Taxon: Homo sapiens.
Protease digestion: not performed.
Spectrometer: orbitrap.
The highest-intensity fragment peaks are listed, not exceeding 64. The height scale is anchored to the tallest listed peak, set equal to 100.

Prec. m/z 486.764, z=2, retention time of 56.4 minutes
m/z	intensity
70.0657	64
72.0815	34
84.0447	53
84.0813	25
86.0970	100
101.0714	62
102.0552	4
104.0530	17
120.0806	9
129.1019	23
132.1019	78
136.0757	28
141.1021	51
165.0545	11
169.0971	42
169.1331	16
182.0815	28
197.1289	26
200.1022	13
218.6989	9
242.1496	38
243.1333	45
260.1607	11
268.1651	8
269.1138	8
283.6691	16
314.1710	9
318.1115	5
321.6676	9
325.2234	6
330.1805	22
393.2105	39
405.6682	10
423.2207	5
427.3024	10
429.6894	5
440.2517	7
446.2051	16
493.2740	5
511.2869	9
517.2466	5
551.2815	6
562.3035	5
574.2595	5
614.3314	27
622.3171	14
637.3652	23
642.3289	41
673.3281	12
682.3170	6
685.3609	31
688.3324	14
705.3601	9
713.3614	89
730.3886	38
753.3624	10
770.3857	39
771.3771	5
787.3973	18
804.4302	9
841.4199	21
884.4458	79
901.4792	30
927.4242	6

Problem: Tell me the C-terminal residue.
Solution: Leucine or isoleucine, symbol L/I.

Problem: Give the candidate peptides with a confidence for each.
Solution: APVKDMAQL
Assignment confidence: 0.99
Alternative assignments: -

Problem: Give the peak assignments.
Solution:
70.0657 → imm(P)
72.0815 → imm(V)
84.0447 → imm(Q-NH3)
84.0813 → imm(K-NH3)
86.0970 → imm(L/I)
101.0714 → imm(Q)
104.0530 → imm(M)
132.1019 → y1
141.1021 → a2
169.0971 → b2
169.1331 → internal-PV-CO
197.1289 → internal-PV
200.1022 → internal-AQ
242.1496 → y2-H2O
243.1333 → y2-NH3
260.1607 → y2
268.1651 → b3
314.1710 → y3-NH3
318.1115 → internal-DMA
321.6676 → b6++
325.2234 → internal-PVK
440.2517 → internal-PVKD
446.2051 → internal-KDMA
493.2740 → b5-H2O
511.2869 → b5
614.3314 → a6
642.3289 → b6
688.3324 → y6-NH3
705.3601 → y6
713.3614 → b7
787.3973 → y7-NH3
804.4302 → y7
841.4199 → b8
884.4458 → y8-NH3
901.4792 → y8